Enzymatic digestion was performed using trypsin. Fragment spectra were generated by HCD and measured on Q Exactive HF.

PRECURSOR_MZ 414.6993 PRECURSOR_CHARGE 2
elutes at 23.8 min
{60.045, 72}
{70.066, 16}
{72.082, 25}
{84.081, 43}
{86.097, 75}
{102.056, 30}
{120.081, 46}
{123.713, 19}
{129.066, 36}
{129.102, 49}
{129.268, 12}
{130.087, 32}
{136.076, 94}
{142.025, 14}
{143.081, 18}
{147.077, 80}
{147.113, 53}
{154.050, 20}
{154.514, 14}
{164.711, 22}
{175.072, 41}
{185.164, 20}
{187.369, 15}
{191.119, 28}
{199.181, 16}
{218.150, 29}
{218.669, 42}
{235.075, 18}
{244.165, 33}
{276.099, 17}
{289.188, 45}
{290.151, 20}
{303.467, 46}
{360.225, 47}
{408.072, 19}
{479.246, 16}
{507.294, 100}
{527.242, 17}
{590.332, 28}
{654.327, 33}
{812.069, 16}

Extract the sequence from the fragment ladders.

With a charge of 2+, the precursor at m/z 414.6993 amounts to 827.384 Da as a neutral molecule.

Reading the y ions from the C-terminus, with water plus a proton (19.018) as the start:
y1 147.113: +128.095 = K
y2 218.150: +71.037 = A
y3 289.188: +71.038 = A
y4 360.225: +71.037 = A
y5 507.294: +147.069 = F
y6 654.327: +147.033 = M(+15.99)
What remains between the final y ion and the whole peptide (MH+)? 174.06 = a gap that may be A + C, or S + S (this step gives no order)

What the steps support is [gap 174.06]M[+15.9949]FAAAK; they leave the rest open.

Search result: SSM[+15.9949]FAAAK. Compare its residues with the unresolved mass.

SS weighs 174.064, for the gap of 174.06.
Calculated mass 827.385 Da; observed 827.384 Da.

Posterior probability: 99%
Labelled peaks: 507.294 -> y5 | 147.077 -> a2 | 60.045 -> a1 | 147.113 -> y1 | 129.102 -> y1-H2O | 360.225 -> y4 | 120.081 -> immonium F | 289.188 -> y3 | 84.081 -> immonium K-NH3 | 175.072 -> b2 | 654.327 -> y6 | 130.087 -> y1-NH3 | 218.150 -> y2 | 590.332 -> y6-CH4SO | 290.151 -> int. FAA | 235.075 -> int. SM[+15.9949] | 143.081 -> int. AA